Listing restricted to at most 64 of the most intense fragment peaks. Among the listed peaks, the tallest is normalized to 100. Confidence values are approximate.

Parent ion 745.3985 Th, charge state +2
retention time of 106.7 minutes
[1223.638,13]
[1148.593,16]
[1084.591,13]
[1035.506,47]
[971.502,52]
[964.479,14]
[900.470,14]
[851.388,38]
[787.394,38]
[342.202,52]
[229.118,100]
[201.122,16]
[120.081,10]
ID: VELIAIDDSM[Oxidation]LVR (highly likely)
Modifications: oxidation on M10 | Chemical formula: C64H112N16O22S | Theoretical neutral mass: 1488.7858 Da | Share of listed intensity explained: 82% | Neutral mass: 1488.782 Da
Explained peaks: 229.118 b2, 342.202 b3, 1035.506 y9, 851.388 y7, 787.394 y7-CH4SO, 1148.593 y10, 201.122 a2, 900.470 y8-CH4SO, 964.479 y8, 1084.591 y10-CH4SO

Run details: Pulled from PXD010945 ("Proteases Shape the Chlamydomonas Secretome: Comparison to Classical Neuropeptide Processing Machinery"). Derived from Chlamydomonas reinhardtii. Sample conditions: material: soluble secretome of mating gametes; extract: SDS-PAGE gel slice, tryptic digest. Proteins were cut into peptides with trypsin. Spectra were acquired on Orbitrap Fusion.